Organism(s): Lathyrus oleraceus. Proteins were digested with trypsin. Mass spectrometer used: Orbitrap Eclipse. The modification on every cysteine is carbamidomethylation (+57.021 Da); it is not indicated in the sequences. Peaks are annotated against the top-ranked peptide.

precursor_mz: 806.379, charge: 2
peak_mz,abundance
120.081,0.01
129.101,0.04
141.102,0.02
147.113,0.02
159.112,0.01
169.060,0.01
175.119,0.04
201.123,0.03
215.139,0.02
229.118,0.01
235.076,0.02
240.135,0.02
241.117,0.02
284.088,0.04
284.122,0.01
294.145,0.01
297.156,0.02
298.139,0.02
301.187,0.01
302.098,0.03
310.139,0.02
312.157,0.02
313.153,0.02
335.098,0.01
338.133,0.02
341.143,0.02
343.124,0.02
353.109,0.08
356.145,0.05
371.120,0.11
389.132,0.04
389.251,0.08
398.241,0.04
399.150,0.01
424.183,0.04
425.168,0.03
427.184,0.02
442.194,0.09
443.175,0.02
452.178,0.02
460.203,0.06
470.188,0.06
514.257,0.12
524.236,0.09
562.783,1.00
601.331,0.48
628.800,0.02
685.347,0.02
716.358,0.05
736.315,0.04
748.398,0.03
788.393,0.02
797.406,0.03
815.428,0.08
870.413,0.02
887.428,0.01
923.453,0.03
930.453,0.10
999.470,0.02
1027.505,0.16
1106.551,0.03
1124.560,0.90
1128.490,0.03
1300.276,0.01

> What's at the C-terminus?
The residue is arginine (R).

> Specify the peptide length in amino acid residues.
Residues: 15.

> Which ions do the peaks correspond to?
169.060 (b2-H2O), 175.119 (y1), 215.139 (internal-TI), 284.088 (b3-H2O), 302.098 (b3), 310.139 (internal-PPD), 312.157 (internal-PDV), 371.120 (b4-H2O), 389.132 (b4), 389.251 (y3), 427.184 (internal-PDVD), 470.188 (b5-H2O), 514.257 (y9++), 524.236 (internal-PPDVD), 562.783 (y10++), 601.331 (y5), 716.358 (y6), 815.428 (y7), 930.453 (y8), 1027.505 (y9), 1106.551 (y10-H2O), 1124.560 (y10)

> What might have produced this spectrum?
#1 EGDSVPPDVDPDTIR - very high, 99%